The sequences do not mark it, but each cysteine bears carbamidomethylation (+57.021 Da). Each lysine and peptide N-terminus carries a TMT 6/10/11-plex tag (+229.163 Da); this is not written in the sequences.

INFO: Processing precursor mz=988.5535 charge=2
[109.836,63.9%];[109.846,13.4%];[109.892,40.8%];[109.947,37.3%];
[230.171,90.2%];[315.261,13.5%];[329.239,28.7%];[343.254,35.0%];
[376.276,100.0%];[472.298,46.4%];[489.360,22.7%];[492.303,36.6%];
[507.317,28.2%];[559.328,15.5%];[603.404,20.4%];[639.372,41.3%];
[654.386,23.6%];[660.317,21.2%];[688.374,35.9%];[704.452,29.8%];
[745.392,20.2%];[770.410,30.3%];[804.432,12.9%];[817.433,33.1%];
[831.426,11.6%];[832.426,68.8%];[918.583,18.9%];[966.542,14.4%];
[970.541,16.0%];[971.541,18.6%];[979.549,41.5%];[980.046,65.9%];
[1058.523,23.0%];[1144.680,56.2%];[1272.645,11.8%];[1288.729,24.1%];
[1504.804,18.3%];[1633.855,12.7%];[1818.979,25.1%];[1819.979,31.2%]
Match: LESEGSPETLTNLK
Chance of being right: 99%
PTMs: only the fixed ones
Formula: C80[13C]8H148N18[15N]2O30
Calculated mass: 1975.0879 Da
Precursor error: +2.3 ppm
Matched intensity: 63%
Bonds covered: 11 of 13
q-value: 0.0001
Protein: Very-long-chain (3R)-3-hydroxyacyl-CoA dehydratase (Hacd3, A6J5D7)
Residues: 133-146
Explained peaks:
y(1) 376.276
y(2) 489.360
y(3) 603.404
y(4) 704.452
y(6) 918.583
y(8) 1144.680
y(10) 1288.729
y(12) 1504.804
y(13) 1633.855
y(13)^2 817.433
b(1) 343.254
b(2) 472.298
b(3) 559.328
b(4) 688.374
b(5) 745.392
b(6) 832.426
b(8) 1058.523
b(10) 1272.645
a(1) 315.261
a(6) 804.432
p-H2O^2 979.549
p-NH3^2 980.046
cleaved tag 230.171

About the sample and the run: In terms of species, the sample is from Rattus norvegicus. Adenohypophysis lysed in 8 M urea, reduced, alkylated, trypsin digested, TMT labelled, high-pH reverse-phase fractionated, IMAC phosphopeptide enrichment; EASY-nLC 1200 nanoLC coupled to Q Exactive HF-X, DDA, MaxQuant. Sample details: material: adenohypophysis; multiplexed conditions: negative control and GnRH (gonadorelin) treated. enzyme=trypsin. Fragmented by HCD.